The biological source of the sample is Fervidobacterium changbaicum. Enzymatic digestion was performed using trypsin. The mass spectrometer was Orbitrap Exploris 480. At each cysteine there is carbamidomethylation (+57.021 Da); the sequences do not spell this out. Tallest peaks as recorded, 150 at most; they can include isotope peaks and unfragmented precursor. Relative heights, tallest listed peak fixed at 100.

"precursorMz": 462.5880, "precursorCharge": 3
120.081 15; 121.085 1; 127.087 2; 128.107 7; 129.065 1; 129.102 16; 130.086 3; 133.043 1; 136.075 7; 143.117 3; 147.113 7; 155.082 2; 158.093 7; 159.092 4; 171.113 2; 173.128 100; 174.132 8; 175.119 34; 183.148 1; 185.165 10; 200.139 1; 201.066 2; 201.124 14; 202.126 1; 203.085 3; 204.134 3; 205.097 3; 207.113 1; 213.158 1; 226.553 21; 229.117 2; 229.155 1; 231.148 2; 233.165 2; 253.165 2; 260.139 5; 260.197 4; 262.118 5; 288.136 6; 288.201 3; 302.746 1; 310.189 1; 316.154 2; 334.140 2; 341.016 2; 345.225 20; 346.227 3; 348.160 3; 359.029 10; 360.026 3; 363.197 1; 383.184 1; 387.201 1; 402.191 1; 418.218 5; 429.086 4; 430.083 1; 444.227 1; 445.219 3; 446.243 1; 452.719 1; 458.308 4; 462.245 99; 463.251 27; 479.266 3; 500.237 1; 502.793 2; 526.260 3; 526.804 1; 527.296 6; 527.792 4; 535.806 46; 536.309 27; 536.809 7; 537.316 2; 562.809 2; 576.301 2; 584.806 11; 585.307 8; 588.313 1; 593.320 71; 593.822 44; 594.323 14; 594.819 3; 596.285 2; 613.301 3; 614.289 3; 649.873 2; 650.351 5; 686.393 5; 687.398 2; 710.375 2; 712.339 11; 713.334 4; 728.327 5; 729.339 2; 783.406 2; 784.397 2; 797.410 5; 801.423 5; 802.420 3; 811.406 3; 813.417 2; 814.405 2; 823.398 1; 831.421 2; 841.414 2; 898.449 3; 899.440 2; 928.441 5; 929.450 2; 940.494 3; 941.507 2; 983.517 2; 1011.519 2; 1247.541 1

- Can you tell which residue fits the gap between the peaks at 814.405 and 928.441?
  Between the peaks lies a gap of 114.036, matching asparagine (N), for which the residue mass is 114.043.

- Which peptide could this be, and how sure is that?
  SIDLRDNNIGIR
Confidence: very strong

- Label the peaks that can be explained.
  143.117 -> internal IG-CO, 158.093 -> y1-NH3, 171.113 -> internal IG, 173.128 -> a2, 174.132 -> a2 iso1, 175.119 -> y1, 201.124 -> b2, 202.126 -> b2 iso1, 229.117 -> internal ID, 288.201 -> y2, 316.154 -> b3, 345.225 -> y3, 346.227 -> y3 iso1, 458.308 -> y4, 479.266 -> y8++, 526.804 -> y9-H2O++, 527.296 -> y9-NH3++, 535.806 -> y9++, 536.309 -> y9++ iso1, 536.809 -> y9++ iso2, 584.806 -> y10-NH3++, 585.307 -> y10-NH3++ iso1, 593.320 -> y10++, 593.822 -> y10++ iso1, 594.323 -> y10++ iso2, 594.819 -> y10++ iso3, 686.393 -> y6, 687.398 -> y6 iso1, 783.406 -> y7-H2O, 784.397 -> y7-NH3, 801.423 -> y7, 802.420 -> y7 iso1, 814.405 -> b7, 928.441 -> b8, 929.450 -> b8 iso1, 940.494 -> y8-NH3

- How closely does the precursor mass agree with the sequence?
  Against the calculated m/z of 462.5880, the error is -0.1 ppm.

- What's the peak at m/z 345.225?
  The peak at m/z 345.225 is the ion y3, which here means the last 3 residues (GIR), charge 1+.

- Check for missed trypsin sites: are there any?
  Missed sites: 1, after R5.